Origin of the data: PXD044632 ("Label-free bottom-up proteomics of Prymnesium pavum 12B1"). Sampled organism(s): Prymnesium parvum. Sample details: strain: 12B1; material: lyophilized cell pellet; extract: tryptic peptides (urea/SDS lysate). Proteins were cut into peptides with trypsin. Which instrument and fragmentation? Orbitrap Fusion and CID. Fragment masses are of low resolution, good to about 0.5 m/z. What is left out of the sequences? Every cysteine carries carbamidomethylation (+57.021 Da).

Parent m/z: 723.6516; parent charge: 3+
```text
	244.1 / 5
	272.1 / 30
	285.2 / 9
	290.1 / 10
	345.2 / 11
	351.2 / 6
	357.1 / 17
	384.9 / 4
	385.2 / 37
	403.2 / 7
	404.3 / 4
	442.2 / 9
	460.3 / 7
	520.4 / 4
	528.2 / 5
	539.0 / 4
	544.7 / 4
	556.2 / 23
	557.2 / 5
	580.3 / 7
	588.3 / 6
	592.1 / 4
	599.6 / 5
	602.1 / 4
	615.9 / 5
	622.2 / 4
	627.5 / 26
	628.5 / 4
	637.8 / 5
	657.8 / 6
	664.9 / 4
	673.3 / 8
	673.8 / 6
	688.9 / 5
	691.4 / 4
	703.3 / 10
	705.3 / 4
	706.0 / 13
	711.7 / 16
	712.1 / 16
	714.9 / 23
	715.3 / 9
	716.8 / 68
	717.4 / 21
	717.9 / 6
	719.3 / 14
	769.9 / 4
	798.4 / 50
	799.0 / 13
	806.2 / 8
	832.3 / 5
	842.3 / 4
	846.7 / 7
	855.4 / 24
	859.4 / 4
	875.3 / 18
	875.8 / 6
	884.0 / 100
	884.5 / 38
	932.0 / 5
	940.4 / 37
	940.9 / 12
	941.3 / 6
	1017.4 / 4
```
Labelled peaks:
| m/z | ion |
|---|---|
| 345.2 | y3 |
| 588.3 | y5 |
| 703.3 | y6 |
| 832.3 | y7 |
| 544.7 | y9(2+) |
| 580.3 | y10(2+) |
| 637.8 | y11(2+) |
| 673.3 | y12(2+) |
| 716.8 | y13(2+) |
| 798.4 | y14(2+) |
| 884.0 | y16(2+) |
| 940.4 | y17(2+) |
| 627.5 | y17(3+) |
| 290.1 | b2 |
| 403.2 | b3 |
| 272.1 | b2-18 |
| 385.2 | b3-18 |
| 556.2 | b5-18 |
| 719.3 | b6-18 |
| 442.2 | b4-18 or y4-18 |
| 855.4 | y15(2+) or b15(2+) |
Leading candidate: ECIGNYSADAQKEDQDLGR, probability 99%
PTMs: only the fixed ones | Formula: C87H137N27O36S | Precursor mass error: -5.1 ppm | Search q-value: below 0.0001 | Neutral mass: 2167.933 Da